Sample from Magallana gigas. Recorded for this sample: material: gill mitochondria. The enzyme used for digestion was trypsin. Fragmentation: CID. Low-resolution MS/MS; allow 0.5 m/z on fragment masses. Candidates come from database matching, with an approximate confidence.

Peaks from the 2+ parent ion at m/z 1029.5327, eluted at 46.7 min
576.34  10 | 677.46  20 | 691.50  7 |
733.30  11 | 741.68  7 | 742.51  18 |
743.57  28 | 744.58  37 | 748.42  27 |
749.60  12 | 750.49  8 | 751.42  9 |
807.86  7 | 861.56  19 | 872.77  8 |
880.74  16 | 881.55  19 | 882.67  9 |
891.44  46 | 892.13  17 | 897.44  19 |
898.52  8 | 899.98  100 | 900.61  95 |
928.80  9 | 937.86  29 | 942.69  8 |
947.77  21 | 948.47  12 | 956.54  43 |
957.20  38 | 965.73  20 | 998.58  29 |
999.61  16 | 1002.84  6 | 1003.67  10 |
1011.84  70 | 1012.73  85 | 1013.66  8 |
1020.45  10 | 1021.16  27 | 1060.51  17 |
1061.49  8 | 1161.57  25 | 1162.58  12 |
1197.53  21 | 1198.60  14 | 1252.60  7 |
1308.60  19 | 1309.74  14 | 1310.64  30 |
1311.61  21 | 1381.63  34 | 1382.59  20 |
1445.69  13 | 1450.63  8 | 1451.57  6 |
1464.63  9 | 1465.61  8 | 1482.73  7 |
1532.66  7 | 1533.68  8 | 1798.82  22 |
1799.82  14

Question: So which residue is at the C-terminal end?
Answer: Lysine, written K.

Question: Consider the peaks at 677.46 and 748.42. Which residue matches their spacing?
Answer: The difference is 70.96, which corresponds to alanine (A), residue mass 71.04.

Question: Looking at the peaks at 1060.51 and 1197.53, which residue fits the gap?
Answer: The step is 137.02; histidine (H) has residue mass 137.06 and matches it.

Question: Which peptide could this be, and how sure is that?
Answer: ALLNNSHFYHLATSNDLK [highly likely]

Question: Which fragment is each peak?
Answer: 899.98 [b16 2+] | 956.54 [b17 2+] | 1381.63 [b12] | 1310.64 [b11] | 998.58 [y9] | 748.42 [y7] | 1161.57 [y10] | 1798.82 [b16] | 1197.53 [b10] | 1311.61 [b11 M+1] | 1382.59 [b12 M+1] | 677.46 [y6] | 897.44 [b8] | 861.56 [y8] | 1308.60 [y11] | 1060.51 [b9] | 999.61 [y9 M+1] | 1799.82 [b16 M+1] | 1198.60 [b10 M+1] | 1309.74 [y11 M+1] | 1445.69 [y12] | 1162.58 [y10 M+1] | 749.60 [y7 M+1] | 733.30 [b7-NH3] | 576.34 [y5] | 1020.45 [p-H2O 2+] | 1464.63 [b13-H2O] | 1533.68 [y13 M+1] | 898.52 [b8 M+1] | 1061.49 [b9 M+1] | 691.50 [b12 2+] | 1532.66 [y13] | 1482.73 [b13]

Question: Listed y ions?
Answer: y5, y6, y7, y8, y9, y10, y11, y12 and y13.

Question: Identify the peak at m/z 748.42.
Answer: m/z 748.42, ion y7, the last 7 residues (ATSNDLK), charge 1+.